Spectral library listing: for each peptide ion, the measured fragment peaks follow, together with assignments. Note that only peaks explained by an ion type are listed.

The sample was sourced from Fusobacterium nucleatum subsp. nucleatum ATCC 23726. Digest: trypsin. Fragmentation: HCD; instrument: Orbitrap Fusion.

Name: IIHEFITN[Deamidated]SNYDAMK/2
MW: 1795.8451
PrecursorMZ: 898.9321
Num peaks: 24
147.113 46 y1
199.181 25 a2
227.176 13 b2
278.154 25 y2
346.225 21 b3-H2O
349.191 32 y3
364.235 100 b3
380.194 21 int. IHE
396.167 34 int. HEF-H2O
414.178 27 int. HEF
464.218 29 y4
493.278 56 b4
527.262 28 int. IHEF
612.351 15 a5
627.281 16 y5
640.347 34 b5
741.323 15 y6
753.429 12 b6
828.356 59 y7
943.382 40 y8
1044.429 47 y9
1157.513 19 y10
1304.582 31 y11
1431.636 48 b12-NH3
ID confidence: confident, 99%

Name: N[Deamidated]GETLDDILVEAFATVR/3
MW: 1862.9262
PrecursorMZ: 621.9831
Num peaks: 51
155.082 3 int. AT-H2O
158.093 4 y1-NH3
173.056 5 b2
173.092 5 int. AT
173.129 4 int. TV-CO
175.119 24 y1
185.165 8 int. LV-CO
187.144 5 int. TL-CO
191.118 8 int. AF-CO
201.087 4 int. EA
201.124 15 int. TV
213.160 4 int. LV
215.139 5 int. TL
219.113 7 int. AF
229.119 16 int. LD
257.161 6 y2-NH3
274.188 8 y2
300.156 4 int. VEA
302.099 13 b3
302.151 4 int. FAT-H2O
320.161 3 int. FAT
330.166 4 int. TLD
342.203 4 int. DIL
344.146 12 int. LDD
358.209 6 y3-NH3
375.236 25 y3
385.136 13 b4-H2O
403.147 12 b4
428.262 3 y4-H2O
429.242 5 y4-NH3
445.194 9 int. TLDD
446.273 43 y4
457.230 8 int. LDDI
488.236 5 a5
498.220 14 b5-H2O
516.231 12 b5
593.342 69 y5
613.247 9 b6-H2O
631.258 16 b6
664.379 78 y6
728.274 15 b7-H2O
746.285 31 b7
775.411 11 y7-H2O
793.421 100 y7
831.374 6 a8
841.358 19 b8-H2O
859.369 30 b8
892.489 57 y8
954.442 7 b9-H2O
972.453 14 b9
1005.573 13 y9
ID confidence: confident, 99%